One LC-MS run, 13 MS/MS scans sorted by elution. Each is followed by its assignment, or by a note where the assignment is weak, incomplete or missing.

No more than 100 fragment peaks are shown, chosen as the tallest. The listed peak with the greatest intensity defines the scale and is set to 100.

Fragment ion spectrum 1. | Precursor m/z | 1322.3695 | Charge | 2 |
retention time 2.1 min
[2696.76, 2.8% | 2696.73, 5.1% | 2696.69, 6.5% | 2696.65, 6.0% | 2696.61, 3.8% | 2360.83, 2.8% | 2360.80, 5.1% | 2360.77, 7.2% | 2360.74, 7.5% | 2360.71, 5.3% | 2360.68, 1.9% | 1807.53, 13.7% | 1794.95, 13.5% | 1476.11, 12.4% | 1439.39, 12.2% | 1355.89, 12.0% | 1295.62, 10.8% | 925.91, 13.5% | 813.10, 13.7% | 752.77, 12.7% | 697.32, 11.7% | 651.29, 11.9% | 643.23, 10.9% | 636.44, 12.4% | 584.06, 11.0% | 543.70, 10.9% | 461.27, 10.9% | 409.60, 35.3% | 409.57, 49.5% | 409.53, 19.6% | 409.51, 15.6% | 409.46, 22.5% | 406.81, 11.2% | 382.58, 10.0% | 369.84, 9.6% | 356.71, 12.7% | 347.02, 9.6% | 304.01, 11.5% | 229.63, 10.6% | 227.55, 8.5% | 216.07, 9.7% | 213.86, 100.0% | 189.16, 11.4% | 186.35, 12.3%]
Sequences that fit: no reliable match

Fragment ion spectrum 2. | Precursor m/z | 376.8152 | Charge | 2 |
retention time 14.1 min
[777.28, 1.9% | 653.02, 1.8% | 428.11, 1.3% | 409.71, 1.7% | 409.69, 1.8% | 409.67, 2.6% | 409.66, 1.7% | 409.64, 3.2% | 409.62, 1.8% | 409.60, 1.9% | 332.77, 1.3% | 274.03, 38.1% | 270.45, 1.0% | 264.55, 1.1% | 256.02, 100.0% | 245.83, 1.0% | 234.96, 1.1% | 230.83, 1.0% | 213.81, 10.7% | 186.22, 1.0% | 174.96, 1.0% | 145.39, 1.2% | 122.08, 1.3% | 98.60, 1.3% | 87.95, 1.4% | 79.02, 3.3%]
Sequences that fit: none found

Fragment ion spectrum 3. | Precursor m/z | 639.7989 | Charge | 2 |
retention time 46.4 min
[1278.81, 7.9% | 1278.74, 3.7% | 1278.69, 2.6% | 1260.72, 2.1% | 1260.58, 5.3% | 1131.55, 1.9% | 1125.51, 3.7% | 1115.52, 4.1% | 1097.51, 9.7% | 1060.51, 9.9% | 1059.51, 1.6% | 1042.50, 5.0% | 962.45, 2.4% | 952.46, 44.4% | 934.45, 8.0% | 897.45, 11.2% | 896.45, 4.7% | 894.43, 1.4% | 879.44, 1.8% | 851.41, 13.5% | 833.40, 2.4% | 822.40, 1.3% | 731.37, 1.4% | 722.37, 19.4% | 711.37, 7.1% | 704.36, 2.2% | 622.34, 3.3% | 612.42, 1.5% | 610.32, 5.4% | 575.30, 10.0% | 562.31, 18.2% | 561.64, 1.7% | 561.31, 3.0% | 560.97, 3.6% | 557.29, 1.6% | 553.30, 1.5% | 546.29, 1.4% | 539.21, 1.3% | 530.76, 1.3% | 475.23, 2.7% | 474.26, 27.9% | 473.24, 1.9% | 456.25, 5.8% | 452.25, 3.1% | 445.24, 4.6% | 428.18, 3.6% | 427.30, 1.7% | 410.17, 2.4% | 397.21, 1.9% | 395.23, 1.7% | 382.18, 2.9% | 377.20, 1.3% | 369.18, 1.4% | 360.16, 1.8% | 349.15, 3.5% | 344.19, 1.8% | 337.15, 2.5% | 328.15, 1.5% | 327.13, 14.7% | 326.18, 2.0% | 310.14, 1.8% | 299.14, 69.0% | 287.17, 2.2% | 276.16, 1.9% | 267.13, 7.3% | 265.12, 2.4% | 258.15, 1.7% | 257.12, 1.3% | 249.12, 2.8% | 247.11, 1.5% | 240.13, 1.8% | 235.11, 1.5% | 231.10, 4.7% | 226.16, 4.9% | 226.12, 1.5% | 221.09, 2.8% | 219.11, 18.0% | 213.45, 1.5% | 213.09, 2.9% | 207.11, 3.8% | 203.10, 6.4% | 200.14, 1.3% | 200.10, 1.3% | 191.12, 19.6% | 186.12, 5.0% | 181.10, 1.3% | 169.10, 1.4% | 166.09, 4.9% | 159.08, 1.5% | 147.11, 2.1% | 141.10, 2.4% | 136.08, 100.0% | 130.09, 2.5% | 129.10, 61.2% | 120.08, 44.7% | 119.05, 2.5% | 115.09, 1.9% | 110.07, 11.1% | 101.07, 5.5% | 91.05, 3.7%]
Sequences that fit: {"YYTEFTPTEK": "99%"}
PTMs: none; Calculated mass: 1277.5816 Da; Mass error: +1.3 ppm; Intensity explained: 65%; Cleavages seen: 9 of 9; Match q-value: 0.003; From protein: Beta-2-microglobulin (B2M, P61769); Species: Homo sapiens; Residues whose order the peaks leave open: none
Matched peaks: 136.08 imm(Y) | 299.14 a2 | 129.10 y1-H2O | 120.08 imm(F) | 952.46 y8 | 474.26 y4 | 722.37 y6 | 327.13 b2 | 851.41 y7 | 575.30 y5 | 1097.51 y9-H2O | 934.45 y8-H2O | 203.10 int TE-CO | 456.25 y4-H2O | 231.10 int TE | 1115.52 y9 | 428.18 b3 | 213.09 int TE-H2O | 249.12 int FT | 130.09 y1-NH3 | 410.17 b3-H2O | 833.40 y7-H2O | 265.12 int YT | 704.36 y6-H2O | 147.11 y1 | 276.16 y2 | 310.14 int PTE-H2O | 258.15 y2-H2O | 557.29 y5-H2O | 328.15 int PTE | 247.11 int YT-H2O | 377.20 y3 | 539.21 b4-H2O
Further peaks fit a co-eluting peptide: FAYGQTGTGKTF/2 at m/z 639.31, with 166.09 y1 | 219.11 b2 | 267.13 y2 | 382.18 b3 | 395.23 y3 | 452.25 y4 | 553.30 y5 | 610.32 y6 | 711.37 y7 | 896.45 y9 | 1059.51 y10

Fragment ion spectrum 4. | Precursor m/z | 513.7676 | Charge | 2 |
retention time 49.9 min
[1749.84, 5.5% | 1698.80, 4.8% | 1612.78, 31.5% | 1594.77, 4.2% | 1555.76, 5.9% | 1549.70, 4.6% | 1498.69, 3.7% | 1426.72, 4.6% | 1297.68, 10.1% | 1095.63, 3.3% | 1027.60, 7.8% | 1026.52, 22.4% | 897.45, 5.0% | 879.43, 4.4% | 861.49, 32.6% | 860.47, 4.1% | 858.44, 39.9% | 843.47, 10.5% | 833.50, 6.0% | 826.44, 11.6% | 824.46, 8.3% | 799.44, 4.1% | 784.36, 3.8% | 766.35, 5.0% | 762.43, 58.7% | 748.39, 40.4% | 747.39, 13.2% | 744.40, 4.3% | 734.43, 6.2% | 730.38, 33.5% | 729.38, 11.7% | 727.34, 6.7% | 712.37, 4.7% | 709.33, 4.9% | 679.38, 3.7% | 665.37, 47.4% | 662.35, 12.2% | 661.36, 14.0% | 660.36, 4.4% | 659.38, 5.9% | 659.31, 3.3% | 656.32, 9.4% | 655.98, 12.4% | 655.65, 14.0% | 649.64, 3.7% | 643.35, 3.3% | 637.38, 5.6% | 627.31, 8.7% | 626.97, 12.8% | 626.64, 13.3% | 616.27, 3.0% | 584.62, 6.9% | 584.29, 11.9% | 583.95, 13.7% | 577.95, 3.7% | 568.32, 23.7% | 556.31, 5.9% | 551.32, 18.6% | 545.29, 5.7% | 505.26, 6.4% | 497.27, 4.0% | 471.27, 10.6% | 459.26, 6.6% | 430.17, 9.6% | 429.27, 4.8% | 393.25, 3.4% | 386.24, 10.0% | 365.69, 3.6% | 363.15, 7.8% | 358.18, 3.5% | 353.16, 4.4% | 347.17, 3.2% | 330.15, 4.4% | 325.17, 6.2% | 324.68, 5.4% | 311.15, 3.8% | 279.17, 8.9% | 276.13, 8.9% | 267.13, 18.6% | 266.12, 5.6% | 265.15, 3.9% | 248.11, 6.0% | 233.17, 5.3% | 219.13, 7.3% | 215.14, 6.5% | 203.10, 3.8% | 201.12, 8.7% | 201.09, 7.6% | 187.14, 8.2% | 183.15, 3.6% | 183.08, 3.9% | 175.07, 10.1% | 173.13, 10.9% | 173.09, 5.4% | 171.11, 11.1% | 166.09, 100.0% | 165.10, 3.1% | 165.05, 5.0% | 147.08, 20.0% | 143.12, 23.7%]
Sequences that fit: {"EAFQGTKVF": "95%"}
PTMs: none; Calculated mass: 1025.5182 Da; Mass error: +2.4 ppm; Intensity explained: 20%; Cleavages seen: 6 of 8; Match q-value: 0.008; From protein: Proteasome activator complex subunit 3 (PSME3, P61289); Species: Homo sapiens; Residues whose order the peaks leave open: E1-A2, G5-T6
Matched peaks: 166.09 y1 | 1026.52 prec | 551.32 y5 | 661.36 y6-H2O | 662.35 y6-NH3 | 826.44 y7 | 201.09 b2 | 173.09 a2 | 330.15 b3-H2O | 183.08 b2-H2O | 265.15 y2 | 679.38 y6 | 393.25 y3 | 616.27 b6-H2O

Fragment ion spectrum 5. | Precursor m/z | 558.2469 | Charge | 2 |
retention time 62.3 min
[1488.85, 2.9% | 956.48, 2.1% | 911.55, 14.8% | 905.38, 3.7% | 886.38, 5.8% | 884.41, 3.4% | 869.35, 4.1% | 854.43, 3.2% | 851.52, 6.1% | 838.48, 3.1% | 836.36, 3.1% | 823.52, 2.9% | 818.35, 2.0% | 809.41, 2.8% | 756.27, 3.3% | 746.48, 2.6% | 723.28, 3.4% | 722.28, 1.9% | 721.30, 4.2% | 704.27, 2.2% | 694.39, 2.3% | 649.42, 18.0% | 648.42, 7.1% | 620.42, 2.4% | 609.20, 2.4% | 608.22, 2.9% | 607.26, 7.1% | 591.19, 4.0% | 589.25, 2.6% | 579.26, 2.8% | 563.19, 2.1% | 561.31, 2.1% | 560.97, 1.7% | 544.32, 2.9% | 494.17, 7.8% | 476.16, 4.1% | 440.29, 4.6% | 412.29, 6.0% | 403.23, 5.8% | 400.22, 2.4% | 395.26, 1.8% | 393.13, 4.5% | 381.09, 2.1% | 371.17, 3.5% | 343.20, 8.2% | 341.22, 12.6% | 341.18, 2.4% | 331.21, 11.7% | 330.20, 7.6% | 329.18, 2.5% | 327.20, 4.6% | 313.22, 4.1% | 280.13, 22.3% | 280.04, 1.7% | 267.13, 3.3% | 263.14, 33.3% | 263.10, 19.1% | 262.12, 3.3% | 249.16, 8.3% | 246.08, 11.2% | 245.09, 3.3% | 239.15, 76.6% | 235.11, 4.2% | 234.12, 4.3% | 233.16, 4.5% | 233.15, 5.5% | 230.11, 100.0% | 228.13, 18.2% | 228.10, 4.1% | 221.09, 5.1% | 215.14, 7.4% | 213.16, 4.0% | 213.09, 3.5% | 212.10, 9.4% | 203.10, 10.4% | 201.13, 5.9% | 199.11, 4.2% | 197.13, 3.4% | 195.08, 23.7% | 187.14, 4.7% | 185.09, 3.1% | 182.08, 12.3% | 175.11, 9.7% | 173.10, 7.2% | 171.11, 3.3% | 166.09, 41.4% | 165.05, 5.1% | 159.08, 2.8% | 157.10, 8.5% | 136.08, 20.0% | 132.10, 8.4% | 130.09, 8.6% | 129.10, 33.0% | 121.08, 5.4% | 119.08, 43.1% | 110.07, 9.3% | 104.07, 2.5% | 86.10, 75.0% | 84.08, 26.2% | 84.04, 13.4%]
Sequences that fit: no peptide assigned

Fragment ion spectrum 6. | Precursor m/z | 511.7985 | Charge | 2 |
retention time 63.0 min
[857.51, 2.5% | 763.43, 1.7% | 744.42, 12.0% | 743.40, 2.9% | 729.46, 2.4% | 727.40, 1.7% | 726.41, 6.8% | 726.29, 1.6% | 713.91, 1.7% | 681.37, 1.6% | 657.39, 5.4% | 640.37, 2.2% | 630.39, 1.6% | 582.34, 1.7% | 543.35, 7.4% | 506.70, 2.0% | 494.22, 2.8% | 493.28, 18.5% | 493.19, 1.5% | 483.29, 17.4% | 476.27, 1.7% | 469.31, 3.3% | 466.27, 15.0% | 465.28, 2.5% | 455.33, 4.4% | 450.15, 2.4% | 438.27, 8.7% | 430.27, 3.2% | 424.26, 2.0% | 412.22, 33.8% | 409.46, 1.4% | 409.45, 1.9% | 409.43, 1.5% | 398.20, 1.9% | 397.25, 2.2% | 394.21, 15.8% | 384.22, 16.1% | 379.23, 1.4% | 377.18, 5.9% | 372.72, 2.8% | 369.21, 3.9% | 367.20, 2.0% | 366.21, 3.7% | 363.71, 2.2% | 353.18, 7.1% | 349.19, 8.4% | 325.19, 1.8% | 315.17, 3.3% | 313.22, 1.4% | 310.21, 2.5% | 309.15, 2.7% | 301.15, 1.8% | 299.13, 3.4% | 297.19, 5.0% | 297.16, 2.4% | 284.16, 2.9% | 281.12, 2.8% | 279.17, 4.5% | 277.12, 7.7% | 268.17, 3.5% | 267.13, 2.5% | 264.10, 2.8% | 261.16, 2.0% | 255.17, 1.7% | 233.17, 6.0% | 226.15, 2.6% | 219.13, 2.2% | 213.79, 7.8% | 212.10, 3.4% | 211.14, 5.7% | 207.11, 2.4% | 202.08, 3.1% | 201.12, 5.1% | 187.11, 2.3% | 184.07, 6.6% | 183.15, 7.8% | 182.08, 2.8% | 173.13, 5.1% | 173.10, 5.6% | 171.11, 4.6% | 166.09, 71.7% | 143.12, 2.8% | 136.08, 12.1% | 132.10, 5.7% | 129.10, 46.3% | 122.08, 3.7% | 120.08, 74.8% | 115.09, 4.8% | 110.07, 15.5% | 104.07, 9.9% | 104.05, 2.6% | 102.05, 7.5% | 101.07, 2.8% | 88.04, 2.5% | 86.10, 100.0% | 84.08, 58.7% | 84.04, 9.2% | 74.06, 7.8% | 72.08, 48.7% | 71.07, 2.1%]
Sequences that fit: {"KSTLINSLF": "85%", "another sequence or form": "15%"}
PTMs: none; Calculated mass: 1021.5808 Da; Mass error: +1.6 ppm; Intensity explained: 43%; Cleavages seen: 5 of 8; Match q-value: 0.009; Residues whose order the peaks leave open: K1-L4
Matched peaks: 86.10 imm(L/I) | 120.08 imm(F) | 166.09 y1 | 84.08 imm(K-NH3) | 744.42 b7 | 74.06 imm(T) | 543.35 b5 | 726.41 b7-H2O | 657.39 b6 | 279.17 y2 | 315.17 int INS | 430.27 b4 | 372.72 b7^2+ | 857.51 b8 | 297.16 int INS-H2O | 363.71 b7-H2O^2+ | 640.37 b6-NH3 | 261.16 y2-H2O | 727.40 b7-NH3

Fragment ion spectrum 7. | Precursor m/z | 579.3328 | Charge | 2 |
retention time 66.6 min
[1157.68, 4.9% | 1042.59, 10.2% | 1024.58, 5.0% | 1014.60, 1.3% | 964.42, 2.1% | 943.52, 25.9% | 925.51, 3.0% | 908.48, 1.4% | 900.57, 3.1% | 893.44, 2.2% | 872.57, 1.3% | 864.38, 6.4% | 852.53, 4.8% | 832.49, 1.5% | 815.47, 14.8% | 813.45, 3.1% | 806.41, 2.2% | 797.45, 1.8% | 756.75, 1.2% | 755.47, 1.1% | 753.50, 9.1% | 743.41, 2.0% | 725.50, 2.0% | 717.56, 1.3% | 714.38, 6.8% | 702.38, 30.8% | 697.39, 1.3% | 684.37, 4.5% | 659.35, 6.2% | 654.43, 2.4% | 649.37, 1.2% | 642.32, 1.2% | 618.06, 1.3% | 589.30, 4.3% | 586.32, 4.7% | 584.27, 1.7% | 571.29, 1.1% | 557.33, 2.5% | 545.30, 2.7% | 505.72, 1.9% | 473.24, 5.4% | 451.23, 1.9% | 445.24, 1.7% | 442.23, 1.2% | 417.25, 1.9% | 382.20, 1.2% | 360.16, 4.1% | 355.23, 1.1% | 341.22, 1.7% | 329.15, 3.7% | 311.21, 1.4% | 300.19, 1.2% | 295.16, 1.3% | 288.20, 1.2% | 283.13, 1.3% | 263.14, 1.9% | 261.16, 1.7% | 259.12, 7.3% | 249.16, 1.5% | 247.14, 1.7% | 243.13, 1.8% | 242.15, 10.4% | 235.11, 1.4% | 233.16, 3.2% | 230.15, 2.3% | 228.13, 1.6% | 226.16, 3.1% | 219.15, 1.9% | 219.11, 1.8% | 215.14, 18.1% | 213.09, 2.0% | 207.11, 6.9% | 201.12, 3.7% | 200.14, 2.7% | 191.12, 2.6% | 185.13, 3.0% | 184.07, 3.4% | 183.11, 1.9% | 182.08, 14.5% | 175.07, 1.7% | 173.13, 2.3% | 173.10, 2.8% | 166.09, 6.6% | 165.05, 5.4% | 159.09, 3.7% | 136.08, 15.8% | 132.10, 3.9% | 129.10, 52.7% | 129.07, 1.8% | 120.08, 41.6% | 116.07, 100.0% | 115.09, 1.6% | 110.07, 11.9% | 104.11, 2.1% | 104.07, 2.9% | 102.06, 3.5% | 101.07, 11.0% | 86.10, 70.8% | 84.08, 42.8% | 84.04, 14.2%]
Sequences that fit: {"KTPDFILQVP": "98%"}
PTMs: none; Calculated mass: 1156.6492 Da; Mass error: +1.6 ppm; Intensity explained: 63%; Cleavages seen: 7 of 9; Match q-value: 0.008; From protein: CDAN1-interacting nuclease 1 (CDIN1, Q9Y2V0); Species: Homo sapiens; Residues whose order the peaks leave open: K1-T2, P3-D4
Matched peaks: 116.07 y1 | 86.10 imm(L/I) | 84.08 imm(K-NH3) | 120.08 imm(F) | 702.38 b6 | 943.52 b8 | 215.14 y2 | 815.47 b7 | 84.04 imm(Q-NH3) | 101.07 imm(Q) | 242.15 int LQ | 1042.59 b9 | 714.38 int PDFILQ | 473.24 int PDFI | 1024.58 b9-H2O | 586.32 int PDFIL | 684.37 b6-H2O | 589.30 b5 | 360.16 int PDF | 233.16 int FI-CO | 813.45 y7-H2O | 925.51 b8-H2O | 200.14 int QV-CO | 230.15 b2 | 213.09 int PD | 797.45 b7-H2O | 341.22 int LQV | 261.16 int FI | 228.13 int QV | 1014.60 a9 | 442.23 b4 | 571.29 b5-H2O | 355.23 int ILQ

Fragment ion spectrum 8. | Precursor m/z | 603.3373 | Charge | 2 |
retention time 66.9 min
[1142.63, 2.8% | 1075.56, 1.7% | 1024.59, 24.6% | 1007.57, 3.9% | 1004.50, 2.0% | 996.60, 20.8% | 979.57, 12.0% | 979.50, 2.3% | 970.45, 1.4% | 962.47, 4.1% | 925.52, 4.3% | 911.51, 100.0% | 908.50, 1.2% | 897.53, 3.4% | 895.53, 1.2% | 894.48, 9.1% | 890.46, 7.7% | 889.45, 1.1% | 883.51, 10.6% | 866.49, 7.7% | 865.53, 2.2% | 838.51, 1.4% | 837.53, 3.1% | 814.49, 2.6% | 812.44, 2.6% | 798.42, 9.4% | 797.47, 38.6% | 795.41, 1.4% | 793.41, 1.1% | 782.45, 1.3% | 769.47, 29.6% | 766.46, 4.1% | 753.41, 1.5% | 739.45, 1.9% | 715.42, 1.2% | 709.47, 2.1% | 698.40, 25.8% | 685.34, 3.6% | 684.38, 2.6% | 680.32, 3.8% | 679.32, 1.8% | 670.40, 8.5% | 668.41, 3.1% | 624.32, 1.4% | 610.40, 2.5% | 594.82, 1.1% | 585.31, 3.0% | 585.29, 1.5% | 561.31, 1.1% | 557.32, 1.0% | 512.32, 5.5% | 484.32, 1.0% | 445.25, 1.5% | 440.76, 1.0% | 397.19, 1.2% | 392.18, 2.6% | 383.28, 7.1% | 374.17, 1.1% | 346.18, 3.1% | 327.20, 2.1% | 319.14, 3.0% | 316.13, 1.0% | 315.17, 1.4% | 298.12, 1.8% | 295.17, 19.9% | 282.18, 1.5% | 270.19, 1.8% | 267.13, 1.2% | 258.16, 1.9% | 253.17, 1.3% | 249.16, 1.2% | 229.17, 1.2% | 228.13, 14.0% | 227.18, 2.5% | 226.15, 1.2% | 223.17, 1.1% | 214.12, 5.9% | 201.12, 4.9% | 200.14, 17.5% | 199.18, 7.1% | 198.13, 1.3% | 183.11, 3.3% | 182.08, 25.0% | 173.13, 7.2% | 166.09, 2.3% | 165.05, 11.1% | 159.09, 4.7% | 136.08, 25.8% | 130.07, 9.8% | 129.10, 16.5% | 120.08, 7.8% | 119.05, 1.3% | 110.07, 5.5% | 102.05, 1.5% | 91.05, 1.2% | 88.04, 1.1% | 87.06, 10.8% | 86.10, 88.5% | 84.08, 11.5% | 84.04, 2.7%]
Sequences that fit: {"LLREWVNLY": "98%"}
PTMs: none; Calculated mass: 1204.6604 Da; Mass error: -0.3 ppm; Intensity explained: 72%; Cleavages seen: 7 of 8; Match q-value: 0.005; From protein: CCR4-NOT transcription complex subunit 1 (CNOT1, A5YKK6); Species: Homo sapiens; Residues whose order the peaks leave open: none
Matched peaks: 911.51 b7 | 86.10 imm(L/I) | 797.47 b6 | 769.47 a6 | 136.08 imm(Y) | 698.40 b5 | 182.08 y1 | 1024.59 b8 | 996.60 a8 | 295.17 y2 | 200.14 int NL-CO | 228.13 int NL | 87.06 imm(N) | 883.51 a7 | 894.48 b7-NH3 | 670.40 a5 | 199.18 a2 | 383.28 b3 | 214.12 int VN | 512.32 b4 | 159.09 imm(W) | 962.47 y7-NH3 | 1007.57 b8-NH3 | 585.31 int LREW | 84.04 imm(E-H2O) | 392.18 y3-NH3 | 227.18 b2 | 979.50 y7 | 327.20 int VNL | 270.19 int LR | 298.12 int EW-H2O | 1075.56 y8-NH3 | 102.05 imm(E) | 594.82 prec-NH3^2+ | 316.13 int EW | 484.32 a4

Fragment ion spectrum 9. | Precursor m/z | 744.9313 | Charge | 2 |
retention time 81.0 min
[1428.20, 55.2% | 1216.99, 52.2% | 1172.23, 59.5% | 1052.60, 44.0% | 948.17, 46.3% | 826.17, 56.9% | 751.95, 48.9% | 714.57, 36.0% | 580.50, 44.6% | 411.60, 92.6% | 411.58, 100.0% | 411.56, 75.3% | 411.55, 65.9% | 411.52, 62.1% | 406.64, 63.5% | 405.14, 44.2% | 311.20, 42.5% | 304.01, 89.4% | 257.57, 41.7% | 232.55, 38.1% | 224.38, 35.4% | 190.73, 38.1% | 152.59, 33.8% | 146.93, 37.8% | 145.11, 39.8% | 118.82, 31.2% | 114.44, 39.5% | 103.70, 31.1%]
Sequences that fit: not identified

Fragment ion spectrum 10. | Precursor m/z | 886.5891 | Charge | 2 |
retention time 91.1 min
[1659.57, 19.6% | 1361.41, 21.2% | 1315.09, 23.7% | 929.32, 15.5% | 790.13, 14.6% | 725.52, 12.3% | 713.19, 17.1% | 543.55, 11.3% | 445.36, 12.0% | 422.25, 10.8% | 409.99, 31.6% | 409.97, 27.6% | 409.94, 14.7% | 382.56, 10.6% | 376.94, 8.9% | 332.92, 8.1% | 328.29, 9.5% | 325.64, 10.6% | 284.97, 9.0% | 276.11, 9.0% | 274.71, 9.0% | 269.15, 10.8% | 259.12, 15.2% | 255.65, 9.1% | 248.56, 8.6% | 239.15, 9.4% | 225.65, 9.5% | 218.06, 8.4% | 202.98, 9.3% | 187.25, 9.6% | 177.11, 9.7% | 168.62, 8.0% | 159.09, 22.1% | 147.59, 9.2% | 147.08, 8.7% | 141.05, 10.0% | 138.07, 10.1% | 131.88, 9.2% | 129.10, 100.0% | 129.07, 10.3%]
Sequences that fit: no peptide assigned

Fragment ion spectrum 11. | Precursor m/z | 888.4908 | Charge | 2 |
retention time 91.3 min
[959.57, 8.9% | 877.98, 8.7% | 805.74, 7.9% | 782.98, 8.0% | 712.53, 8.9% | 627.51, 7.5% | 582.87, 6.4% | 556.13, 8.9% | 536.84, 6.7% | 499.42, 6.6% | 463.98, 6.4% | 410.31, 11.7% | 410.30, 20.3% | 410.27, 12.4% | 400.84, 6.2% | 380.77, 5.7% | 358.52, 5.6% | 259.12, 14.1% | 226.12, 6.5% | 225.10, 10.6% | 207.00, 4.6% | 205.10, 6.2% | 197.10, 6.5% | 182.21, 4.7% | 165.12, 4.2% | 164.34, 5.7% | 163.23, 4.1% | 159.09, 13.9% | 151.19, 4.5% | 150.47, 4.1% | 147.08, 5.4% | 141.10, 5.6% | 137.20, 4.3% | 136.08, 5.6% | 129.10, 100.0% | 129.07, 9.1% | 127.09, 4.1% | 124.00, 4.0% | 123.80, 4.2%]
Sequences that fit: unidentified

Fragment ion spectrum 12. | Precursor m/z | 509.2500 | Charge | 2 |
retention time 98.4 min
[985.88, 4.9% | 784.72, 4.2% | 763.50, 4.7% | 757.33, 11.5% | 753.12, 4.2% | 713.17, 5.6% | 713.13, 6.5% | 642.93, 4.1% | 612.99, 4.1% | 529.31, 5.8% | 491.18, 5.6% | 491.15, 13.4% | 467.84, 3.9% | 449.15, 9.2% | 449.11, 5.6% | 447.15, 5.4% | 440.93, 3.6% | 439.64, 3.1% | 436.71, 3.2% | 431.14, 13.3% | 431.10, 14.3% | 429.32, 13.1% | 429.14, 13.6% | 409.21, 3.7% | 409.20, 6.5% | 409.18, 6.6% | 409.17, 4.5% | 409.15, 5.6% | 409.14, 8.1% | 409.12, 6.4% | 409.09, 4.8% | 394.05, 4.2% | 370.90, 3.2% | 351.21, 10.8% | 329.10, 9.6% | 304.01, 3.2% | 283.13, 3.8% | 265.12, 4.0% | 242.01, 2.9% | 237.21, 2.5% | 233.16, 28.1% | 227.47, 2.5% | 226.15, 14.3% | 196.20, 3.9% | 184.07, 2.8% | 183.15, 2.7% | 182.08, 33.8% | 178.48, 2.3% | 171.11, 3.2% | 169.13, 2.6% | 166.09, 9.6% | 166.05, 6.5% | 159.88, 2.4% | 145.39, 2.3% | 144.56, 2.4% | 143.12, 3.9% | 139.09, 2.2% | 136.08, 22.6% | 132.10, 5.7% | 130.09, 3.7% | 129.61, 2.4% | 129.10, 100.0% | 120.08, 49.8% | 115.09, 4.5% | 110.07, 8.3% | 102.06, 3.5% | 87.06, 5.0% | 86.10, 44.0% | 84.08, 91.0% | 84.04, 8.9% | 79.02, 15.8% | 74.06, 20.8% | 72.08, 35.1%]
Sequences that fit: unassigned

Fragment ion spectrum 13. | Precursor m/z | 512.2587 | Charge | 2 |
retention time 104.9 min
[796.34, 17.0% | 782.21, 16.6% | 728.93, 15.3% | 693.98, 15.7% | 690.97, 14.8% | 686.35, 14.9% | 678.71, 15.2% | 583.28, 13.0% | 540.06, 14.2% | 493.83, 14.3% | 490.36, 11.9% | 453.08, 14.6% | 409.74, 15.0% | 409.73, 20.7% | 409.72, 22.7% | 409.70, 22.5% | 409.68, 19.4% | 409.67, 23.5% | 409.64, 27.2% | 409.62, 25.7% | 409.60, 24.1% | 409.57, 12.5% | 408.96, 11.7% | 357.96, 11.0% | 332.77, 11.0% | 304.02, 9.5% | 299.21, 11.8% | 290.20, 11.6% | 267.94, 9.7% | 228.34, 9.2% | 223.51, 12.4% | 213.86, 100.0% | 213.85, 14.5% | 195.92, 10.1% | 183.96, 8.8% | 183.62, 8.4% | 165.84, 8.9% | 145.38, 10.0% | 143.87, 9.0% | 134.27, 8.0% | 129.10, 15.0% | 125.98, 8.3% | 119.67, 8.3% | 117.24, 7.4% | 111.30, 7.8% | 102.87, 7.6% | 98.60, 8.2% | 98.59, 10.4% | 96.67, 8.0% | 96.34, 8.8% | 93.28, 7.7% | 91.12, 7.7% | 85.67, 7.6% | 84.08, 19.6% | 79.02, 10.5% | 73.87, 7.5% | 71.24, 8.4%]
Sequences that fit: unassigned

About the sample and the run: Species listed for the study: Homo sapiens and Human immunodeficiency virus 1. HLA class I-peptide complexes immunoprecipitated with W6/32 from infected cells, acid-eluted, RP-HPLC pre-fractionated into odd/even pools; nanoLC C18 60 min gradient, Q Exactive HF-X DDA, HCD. The workflow contained no protease digestion step.